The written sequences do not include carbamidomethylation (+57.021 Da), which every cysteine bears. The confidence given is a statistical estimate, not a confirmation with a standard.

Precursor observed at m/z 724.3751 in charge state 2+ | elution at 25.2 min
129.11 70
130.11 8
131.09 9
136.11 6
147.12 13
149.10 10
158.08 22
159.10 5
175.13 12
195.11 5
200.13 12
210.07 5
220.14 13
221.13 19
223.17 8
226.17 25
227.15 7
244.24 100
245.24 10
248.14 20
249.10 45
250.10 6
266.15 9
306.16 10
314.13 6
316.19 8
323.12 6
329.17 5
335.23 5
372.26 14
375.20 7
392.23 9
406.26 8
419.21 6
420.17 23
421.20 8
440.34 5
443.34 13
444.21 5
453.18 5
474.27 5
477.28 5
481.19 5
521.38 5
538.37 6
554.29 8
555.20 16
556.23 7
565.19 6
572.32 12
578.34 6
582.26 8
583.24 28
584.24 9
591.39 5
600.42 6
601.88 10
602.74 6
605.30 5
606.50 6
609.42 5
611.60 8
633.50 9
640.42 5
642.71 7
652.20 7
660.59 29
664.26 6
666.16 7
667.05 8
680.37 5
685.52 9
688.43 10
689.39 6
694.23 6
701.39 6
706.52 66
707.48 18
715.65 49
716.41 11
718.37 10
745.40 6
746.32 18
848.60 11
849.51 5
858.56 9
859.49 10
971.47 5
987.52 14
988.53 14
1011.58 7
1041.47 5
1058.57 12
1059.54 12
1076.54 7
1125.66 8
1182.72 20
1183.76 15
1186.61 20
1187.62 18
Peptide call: QHGNYYLEAKPK - almost certain
Elemental formula: C66H98N18O19 | Theoretical neutral mass: 1446.7256 Da | Explained intensity: 56% | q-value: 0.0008 | Measured neutral mass: 1446.736 Da | Order not fixed by the main ion series: L7-E8
Fragment ions: y1-H2O+ 129.11, Y immonium 136.11, y1+ 147.12, y2-H2O+ 226.17, y2+ 244.24, b2-H2O+ 248.14, b2-NH3+ 249.10, b2+ 266.15, b3-NH3+ 306.16, b3+ 323.12, y3+ 372.26, b4-H2O+ 419.21, b4-NH3+ 420.17, b4-NH3+ iso1 421.20, y4+ 443.34, y4+ iso1 444.21, y5-H2O+ or y9-H2O++ 554.29, y5+ or a5+ 572.32, b5-H2O+ 582.26, b5-NH3+ 583.24, b5-NH3+ iso1 584.24, b5+ 600.42, y11++ 660.59, y6+ 685.52, prec-H2O++ 715.65, b6-H2O+ 745.40, b6-NH3+ 746.32, y7+ 848.60, y7+ iso1 849.51, b7-NH3+ 859.49, b8-H2O+ 987.52, y8+ 1011.58, b9-H2O+ 1058.57, b9-NH3+ 1059.54, b9+ 1076.54, y9+ 1125.66, y10+ 1182.72, y10+ iso1 1183.76, b10-H2O+ 1186.61

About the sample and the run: Taxonomy: Trypanosoma brucei. The study asks how the organizer protein RESC14 shapes protein interactions within the RNA editing substrate binding complex in Trypanosoma brucei mitochondria. RESC6 and RESC8 were TurboID-tagged in a RESC14 RNAi background, biotinylated mitochondrial proteins were pulled down with streptavidin, and the parental 29-13 cells served as the negative control. Experimental condition: strain: procyclic form 29-13; material: mitochondrial extract; extract: streptavidin pulldown of biotinylated proteins; genotype: RESC8-TurboID, RESC14 RNAi. Proteins were proteolysed with trypsin. The instrument was Orbitrap Fusion Lumos, and the fragmentation method was HCD. Fragment tolerance: 0.5 m/z.